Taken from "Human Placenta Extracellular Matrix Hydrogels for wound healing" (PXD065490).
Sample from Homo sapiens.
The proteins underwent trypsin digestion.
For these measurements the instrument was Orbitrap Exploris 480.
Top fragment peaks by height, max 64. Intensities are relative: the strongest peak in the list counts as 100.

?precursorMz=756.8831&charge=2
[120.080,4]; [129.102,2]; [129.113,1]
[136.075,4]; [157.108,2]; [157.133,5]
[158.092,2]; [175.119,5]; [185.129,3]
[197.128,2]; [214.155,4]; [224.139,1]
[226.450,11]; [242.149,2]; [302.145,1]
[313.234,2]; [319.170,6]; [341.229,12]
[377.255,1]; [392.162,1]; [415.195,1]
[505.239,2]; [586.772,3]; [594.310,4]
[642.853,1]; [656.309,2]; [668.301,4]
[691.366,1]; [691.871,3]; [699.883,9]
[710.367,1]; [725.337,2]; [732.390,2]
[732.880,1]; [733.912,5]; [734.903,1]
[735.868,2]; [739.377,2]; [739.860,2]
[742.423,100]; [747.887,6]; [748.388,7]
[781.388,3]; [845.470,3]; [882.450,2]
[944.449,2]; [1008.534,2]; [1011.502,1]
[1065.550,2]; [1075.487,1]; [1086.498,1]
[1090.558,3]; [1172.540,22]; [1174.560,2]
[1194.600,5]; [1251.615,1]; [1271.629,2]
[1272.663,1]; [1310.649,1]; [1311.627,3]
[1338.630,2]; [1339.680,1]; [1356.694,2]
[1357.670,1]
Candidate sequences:
1. ALRPMYIYGEGSR: 99%
Elemental formula: C67H105N19O19S
Calculated monoisotopic mass: 1511.7555 Da
Mass error: -2.5 ppm
Cleavages seen: 11 of 12
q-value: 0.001
Protein: 3 beta-hydroxysteroid dehydrogenase/Delta 5-->4-isomerase type 1 (HSD3B1, P14060)
Location: 184-196
Taxon: Homo sapiens
Specificity: one end was not made by the enzyme
Residues the ladder does not order: A1-L2
Fragment assignments: 129.113 [imm. R]; 136.075 [imm. Y]; 157.108 [y(1)-H2O]; 157.133 [a(2)]; 158.092 [y(1)-NH3]; 175.119 [y(1)]; 185.129 [b(2)]; 302.145 [y(3)-NH3]; 313.234 [a(3)]; 319.170 [y(3)]; 341.229 [b(3)]; 392.162 [internal PMY]; 505.239 [y(5)]; 586.772 [y(10)^2]; 656.309 [y(11)-NH3^2]; 668.301 [y(6)]; 725.337 [internal PMYIYG]; 732.390 [b(6)]; 747.887 [parent-H2O^2]; 748.388 [parent-H2O^2 13C]; 781.388 [y(7)]; 845.470 [b(7)]; 944.449 [y(8)]; 1008.534 [b(8)]; 1065.550 [b(9)]; 1075.487 [y(9)]; 1172.540 [y(10)]; 1194.600 [b(10)]; 1251.615 [b(11)]; 1310.649 [y(11)-H2O]; 1311.627 [y(11)-NH3]